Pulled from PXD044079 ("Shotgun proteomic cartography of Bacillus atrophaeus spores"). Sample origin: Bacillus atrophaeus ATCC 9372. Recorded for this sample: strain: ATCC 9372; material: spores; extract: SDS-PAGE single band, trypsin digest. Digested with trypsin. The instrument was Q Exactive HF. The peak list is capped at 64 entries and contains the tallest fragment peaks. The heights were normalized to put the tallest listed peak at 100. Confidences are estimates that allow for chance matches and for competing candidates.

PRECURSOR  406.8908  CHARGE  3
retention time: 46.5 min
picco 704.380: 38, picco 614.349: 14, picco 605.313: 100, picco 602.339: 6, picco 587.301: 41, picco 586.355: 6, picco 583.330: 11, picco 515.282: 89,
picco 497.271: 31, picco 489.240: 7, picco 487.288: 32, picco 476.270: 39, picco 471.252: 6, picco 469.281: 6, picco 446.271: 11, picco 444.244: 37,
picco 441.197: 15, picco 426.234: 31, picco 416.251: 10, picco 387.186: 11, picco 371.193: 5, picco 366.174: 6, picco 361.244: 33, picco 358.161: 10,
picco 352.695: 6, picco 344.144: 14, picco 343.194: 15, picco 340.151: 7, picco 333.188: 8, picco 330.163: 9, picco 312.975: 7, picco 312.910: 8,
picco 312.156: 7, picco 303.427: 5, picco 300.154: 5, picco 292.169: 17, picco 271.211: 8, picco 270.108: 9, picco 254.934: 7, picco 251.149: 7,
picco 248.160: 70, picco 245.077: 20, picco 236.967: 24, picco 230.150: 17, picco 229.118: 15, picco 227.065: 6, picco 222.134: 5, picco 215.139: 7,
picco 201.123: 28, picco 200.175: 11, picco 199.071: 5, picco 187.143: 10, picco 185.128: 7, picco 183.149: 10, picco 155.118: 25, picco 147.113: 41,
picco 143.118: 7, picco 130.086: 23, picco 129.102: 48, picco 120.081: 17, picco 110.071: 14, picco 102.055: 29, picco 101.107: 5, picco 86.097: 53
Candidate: KVDTAVEDLTK (99%)
Formula: C52H91N13O20
Cleavages seen: 8 of 10
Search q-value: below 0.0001
Species: Bacillus atrophaeus
Marked peaks:
picco 704.380: 38 = y6, picco 614.349: 14 = b6, picco 605.313: 100 = y5, picco 602.339: 6 = ?, picco 587.301: 41 = y5-H2O, picco 586.355: 6 = a6, picco 583.330: 11 = ?, picco 515.282: 89 = b5,
picco 497.271: 31 = b5-H2O, picco 489.240: 7 = ?, picco 487.288: 32 = a5, picco 476.270: 39 = y4, picco 471.252: 6 = ?, picco 469.281: 6 = ?, picco 446.271: 11 = ?, picco 444.244: 37 = b4,
picco 441.197: 15 = ?, picco 426.234: 31 = b4-H2O, picco 416.251: 10 = a4, picco 387.186: 11 = int VDTA, picco 371.193: 5 = ?, picco 366.174: 6 = ?, picco 361.244: 33 = y3, picco 358.161: 10 = int EDL,
picco 352.695: 6 = y6^2, picco 344.144: 14 = int VED, picco 343.194: 15 = b3, picco 340.151: 7 = int EDL-H2O, picco 333.188: 8 = ?, picco 330.163: 9 = int DLT, picco 312.975: 7 = ?, picco 312.910: 8 = ?,
picco 312.156: 7 = int DLT-H2O, picco 303.427: 5 = ?, picco 300.154: 5 = int AVE, picco 292.169: 17 = ?, picco 271.211: 8 = ?, picco 270.108: 9 = ?, picco 254.934: 7 = ?, picco 251.149: 7 = ?,
picco 248.160: 70 = y2, picco 245.077: 20 = int ED, picco 236.967: 24 = ?, picco 230.150: 17 = y2-H2O, picco 229.118: 15 = int VE, picco 227.065: 6 = int ED-H2O, picco 222.134: 5 = ?, picco 215.139: 7 = int LT,
picco 201.123: 28 = int VE-CO, picco 200.175: 11 = a2, picco 199.071: 5 = ?, picco 187.143: 10 = int LT-CO, picco 185.128: 7 = ?, picco 183.149: 10 = ?, picco 155.118: 25 = ?, picco 147.113: 41 = y1,
picco 143.118: 7 = ?, picco 130.086: 23 = y1-NH3, picco 129.102: 48 = y1-H2O, picco 120.081: 17 = ?, picco 110.071: 14 = ?, picco 102.055: 29 = immonium E, picco 101.107: 5 = a1, picco 86.097: 53 = immonium L/I